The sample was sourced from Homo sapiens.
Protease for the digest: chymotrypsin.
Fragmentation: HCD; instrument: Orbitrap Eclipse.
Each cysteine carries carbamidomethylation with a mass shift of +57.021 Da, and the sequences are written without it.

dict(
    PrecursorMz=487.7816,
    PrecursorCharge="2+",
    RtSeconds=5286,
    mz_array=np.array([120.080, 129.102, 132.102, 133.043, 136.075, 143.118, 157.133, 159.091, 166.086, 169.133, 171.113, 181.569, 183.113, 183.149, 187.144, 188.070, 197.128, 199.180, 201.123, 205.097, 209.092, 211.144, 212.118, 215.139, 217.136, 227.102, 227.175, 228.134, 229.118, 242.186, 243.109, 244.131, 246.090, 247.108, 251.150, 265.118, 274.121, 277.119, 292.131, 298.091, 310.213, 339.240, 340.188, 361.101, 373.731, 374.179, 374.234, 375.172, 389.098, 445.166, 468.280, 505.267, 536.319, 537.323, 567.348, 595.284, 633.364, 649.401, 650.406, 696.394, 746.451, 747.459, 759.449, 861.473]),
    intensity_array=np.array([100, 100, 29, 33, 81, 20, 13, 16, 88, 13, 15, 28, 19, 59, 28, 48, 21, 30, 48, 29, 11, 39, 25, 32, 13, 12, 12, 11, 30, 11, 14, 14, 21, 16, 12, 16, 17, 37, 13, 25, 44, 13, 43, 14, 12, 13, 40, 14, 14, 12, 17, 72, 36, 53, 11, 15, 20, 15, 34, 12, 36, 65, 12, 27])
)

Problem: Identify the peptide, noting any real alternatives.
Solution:
  IDIKPIEF | almost certain, 99%

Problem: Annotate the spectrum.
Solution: 166.086 -> y(1); 505.267 -> y(4); 633.364 -> y(5); 746.451 -> y(6); 373.731 -> y(6)++; 861.473 -> y(7); 229.118 -> b(2); 567.348 -> b(5); 277.119 -> y(2)-H2O; 201.123 -> a(2); 339.240 -> int. IKP; 340.188 -> int. PIE; 468.280 -> int. KPIE; 120.080 -> imm F

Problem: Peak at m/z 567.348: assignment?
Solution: What appears at m/z 567.348 is b(5), namely the first 5 residues (IDIKP), charge 1+.

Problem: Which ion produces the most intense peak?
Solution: The identity of the m/z 120.080 peak is imm F: the immonium ion of phenylalanine.

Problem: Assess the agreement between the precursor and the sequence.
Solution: Theoretical m/z = 487.7815, thus error = +0.2 ppm.

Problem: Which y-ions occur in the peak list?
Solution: y1, y4, y5, y6 and y7.